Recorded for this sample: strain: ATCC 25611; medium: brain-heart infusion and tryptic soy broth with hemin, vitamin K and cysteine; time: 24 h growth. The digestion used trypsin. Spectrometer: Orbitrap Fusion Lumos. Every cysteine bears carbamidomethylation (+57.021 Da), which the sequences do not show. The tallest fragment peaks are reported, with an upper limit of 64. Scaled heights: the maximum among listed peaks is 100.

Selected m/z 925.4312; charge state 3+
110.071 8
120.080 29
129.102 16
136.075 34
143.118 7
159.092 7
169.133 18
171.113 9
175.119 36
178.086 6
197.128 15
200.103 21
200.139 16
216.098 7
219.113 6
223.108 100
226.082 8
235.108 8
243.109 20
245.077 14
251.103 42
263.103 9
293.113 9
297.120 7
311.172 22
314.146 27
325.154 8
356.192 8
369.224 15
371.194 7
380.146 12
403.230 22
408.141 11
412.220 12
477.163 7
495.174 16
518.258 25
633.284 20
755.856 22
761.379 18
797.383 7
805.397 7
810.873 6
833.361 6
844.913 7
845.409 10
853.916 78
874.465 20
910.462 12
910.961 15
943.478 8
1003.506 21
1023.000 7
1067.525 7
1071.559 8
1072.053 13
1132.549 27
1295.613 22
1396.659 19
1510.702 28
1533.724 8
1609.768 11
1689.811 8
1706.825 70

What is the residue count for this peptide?
23 residues.

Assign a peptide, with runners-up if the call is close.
{"SYEDFAQNIPVNTYEELKDDIDR": "almost certain, 99%"}

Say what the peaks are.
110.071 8 ?
120.080 29 immonium F
129.102 16 ?
136.075 34 immonium Y
143.118 7 ?
159.092 7 ?
169.133 18 int PV-CO
171.113 9 ?
175.119 36 y1
178.086 6 ?
197.128 15 int PV
200.103 21 int AQ
200.139 16 ?
216.098 7 int NT
219.113 6 int FA
223.108 100 a2
226.082 8 ?
235.108 8 int DF-CO
243.109 20 int QN
245.077 14 int ED
251.103 42 b2
263.103 9 int DF
293.113 9 int YE
297.120 7 ?
311.172 22 int PVN
314.146 27 int AQN
325.154 8 ?
356.192 8 int QNI
369.224 15 ?
371.194 7 ?
380.146 12 b3
403.230 22 y3
408.141 11 int YED
412.220 12 int PVNT
477.163 7 b4-H2O
495.174 16 b4
518.258 25 y4
633.284 20 y5
755.856 22 y12^2
761.379 18 y6
797.383 7 ?
805.397 7 y13^2
810.873 6 ?
833.361 6 ?
844.913 7 y14-H2O^2
845.409 10 y14-NH3^2
853.916 78 y14^2
874.465 20 y7
910.462 12 y15^2
910.961 15 y15^2+i
943.478 8 ?
1003.506 21 y8
1023.000 7 y17-NH3^2
1067.525 7 ?
1071.559 8 ?
1072.053 13 ?
1132.549 27 y9
1295.613 22 y10
1396.659 19 y11
1510.702 28 y12
1533.724 8 ?
1609.768 11 y13
1689.811 8 y14-NH3
1706.825 70 y14

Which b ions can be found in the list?
b2, b3 and b4.